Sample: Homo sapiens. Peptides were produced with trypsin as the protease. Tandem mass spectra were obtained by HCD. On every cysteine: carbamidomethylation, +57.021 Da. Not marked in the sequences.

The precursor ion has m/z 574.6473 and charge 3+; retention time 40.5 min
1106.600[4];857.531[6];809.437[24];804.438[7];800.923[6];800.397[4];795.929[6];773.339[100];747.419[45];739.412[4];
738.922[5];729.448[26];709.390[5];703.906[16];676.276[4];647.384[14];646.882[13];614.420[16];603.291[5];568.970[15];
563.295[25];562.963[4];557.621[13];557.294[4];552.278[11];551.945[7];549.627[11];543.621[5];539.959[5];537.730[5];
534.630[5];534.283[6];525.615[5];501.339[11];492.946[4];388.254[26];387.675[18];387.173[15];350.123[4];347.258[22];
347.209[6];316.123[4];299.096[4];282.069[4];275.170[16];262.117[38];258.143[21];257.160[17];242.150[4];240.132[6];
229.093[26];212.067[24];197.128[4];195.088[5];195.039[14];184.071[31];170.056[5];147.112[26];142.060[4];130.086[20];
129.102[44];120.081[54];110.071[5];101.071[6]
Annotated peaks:
| m/z | ion |
|---|---|
| 747.419 | y13++ |
| 129.102 | y1-H2O |
| 729.448 | y6 |
| 388.254 | y3 |
| 147.112 | y1 |
| 229.093 | b2 |
| 212.067 | b2-NH3 |
| 258.143 | y2-NH3 |
| 130.086 | y1-NH3 |
| 257.160 | y2-H2O |
| 614.420 | y5 |
| 275.170 | y2 |
| 703.906 | y12++ |
| 568.970 | parent-NH3+++ |
| 647.384 | y11++ M+1 |
| 646.882 | y11++ |
| 501.339 | y4 |
| 804.438 | y14++ |
| 795.929 | y14-NH3++ |
| 857.531 | y7 |
| 101.071 | immonium Q |
| 110.071 | immonium H |
| 299.096 | b3-NH3 |
| 316.123 | b3 |
Peptide: NNSNGHQLKDLILQK
Probability correct: 0.99
PTMs: none
Formula: C73H124N24O24
Calculated monoisotopic mass: 1720.9220 Da
Precursor error: -1.1 ppm
Matched intensity: 45%
Bonds covered: 11 of 14
Species: Homo sapiens
Neutral mass: 1720.920 Da
Order not shown by the fragments: G5-L8